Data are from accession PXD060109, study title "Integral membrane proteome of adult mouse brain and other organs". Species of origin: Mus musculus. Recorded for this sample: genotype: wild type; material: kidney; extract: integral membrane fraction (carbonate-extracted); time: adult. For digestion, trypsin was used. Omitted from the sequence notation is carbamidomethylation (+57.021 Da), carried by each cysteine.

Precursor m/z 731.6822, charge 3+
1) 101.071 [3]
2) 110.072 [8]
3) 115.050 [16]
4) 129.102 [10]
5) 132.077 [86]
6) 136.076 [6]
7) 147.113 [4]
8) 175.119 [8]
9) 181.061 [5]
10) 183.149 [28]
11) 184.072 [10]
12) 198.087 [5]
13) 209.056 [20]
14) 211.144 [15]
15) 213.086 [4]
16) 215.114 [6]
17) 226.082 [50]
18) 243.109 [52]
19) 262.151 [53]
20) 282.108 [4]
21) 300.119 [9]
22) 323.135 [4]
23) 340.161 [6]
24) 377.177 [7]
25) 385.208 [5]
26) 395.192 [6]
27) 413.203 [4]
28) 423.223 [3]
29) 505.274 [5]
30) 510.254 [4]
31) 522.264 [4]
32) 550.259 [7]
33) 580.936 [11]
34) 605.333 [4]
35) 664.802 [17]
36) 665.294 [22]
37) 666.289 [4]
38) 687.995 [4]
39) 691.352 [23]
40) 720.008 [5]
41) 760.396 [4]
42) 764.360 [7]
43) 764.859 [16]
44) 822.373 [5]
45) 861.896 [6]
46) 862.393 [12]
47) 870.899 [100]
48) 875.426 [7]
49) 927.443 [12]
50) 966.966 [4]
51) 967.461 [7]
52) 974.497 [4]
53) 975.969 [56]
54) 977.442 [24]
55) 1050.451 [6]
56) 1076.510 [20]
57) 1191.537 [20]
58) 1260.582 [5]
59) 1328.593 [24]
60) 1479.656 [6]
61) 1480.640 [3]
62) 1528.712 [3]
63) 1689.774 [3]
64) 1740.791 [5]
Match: NQPLPDSIHDVGNDWKDSR (confidence 99%)
Chemical formula: C93H141N29O33
Monoisotopic mass: 2192.0247 Da
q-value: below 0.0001
Protein: Predicted gene, EG434674 (Slc22a28, B2RT89)
Residues: 520-538
Protein's organism: Mus musculus
Measured neutral mass: 2192.025 Da
Stretches of unproven order: N1-Q2, S7-I8, G12-D14
Peaks accounted for: 101.07 Imm-Q | 110.07 Imm-H | 175.12 y1 | 183.15 int PL-CO | 211.14 int PL | 213.09 int PD | 215.11 a2 | 226.08 b2-NH3 | 243.11 b2 | 262.15 y2 | 282.11 int PDS-H2O | 300.12 int PDS | 323.14 b3-NH3 | 340.16 b3 | 377.18 y3 | 413.20 int LPDS | 423.22 int PLPD | 505.27 y4 | 510.25 int PLPDS | 550.26 b10-H2O++ | 664.80 y11++ | 691.35 y5 | 764.86 y13++ | 822.37 y14++ | 861.90 y15-H2O++ | 862.39 y15-NH3++ | 870.90 y15++ | 927.44 y16++ | 966.97 y17-H2O++ | 967.46 y17-NH3++ | 975.97 y17++ | 977.44 y8 | 1076.51 y9 | 1191.54 y10 | 1328.59 y11 | 1528.71 y13 | 1740.79 y15